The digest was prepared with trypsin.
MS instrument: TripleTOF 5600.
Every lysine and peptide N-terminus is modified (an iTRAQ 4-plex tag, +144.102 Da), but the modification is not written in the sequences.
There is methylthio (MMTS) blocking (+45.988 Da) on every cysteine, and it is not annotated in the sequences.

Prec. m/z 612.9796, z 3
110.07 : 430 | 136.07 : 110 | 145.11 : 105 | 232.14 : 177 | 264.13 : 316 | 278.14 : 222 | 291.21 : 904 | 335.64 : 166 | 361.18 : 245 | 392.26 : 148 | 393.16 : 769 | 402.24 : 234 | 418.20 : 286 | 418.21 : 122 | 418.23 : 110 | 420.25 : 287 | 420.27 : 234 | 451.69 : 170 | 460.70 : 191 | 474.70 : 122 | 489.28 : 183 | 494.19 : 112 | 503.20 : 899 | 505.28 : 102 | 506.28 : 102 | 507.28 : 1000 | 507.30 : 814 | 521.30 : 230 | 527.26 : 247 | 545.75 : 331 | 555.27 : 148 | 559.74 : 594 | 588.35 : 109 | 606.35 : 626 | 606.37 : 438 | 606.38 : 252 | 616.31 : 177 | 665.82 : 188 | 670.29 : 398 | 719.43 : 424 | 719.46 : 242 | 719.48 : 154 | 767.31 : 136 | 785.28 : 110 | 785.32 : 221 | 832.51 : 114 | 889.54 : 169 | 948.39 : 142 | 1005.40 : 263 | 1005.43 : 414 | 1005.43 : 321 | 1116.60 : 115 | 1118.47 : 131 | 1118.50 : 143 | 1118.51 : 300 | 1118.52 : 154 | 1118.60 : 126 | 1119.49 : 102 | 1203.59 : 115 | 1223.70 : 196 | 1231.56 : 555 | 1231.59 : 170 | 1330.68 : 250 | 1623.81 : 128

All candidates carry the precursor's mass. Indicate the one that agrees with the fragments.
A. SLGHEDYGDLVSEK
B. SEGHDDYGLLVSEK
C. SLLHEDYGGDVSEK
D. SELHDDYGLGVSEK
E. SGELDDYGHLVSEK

Option B, SEGHDDYGLLVSEK. b and y ion matches: 11 for A, 20 for B, 8 for C, 7 for D and 10 for E.

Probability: 0.99
Marked peaks: {"y1": 291.21, "y2": 420.27, "y3": 507.30, "y4": 606.35, "y5": 719.43, "y6": 832.51, "y7": 889.54, "b1": 232.14, "b2": 361.18, "b3": 418.20, "b4": 555.27, "b4++": 278.14, "b5": 670.29, "b5++": 335.64, "b6": 785.32, "b6++": 393.16, "b7": 948.39, "b7++": 474.70, "b8": 1005.40, "b8++": 503.20, "b9": 1118.47, "b9++": 559.74, "b10": 1231.56, "b11++": 665.82, "y2-H2O": 402.24, "y3-H2O": 489.28, "y4-H2O": 588.35, "b6-H2O": 767.31, "b8-H2O++": 494.19, "a4": 527.26}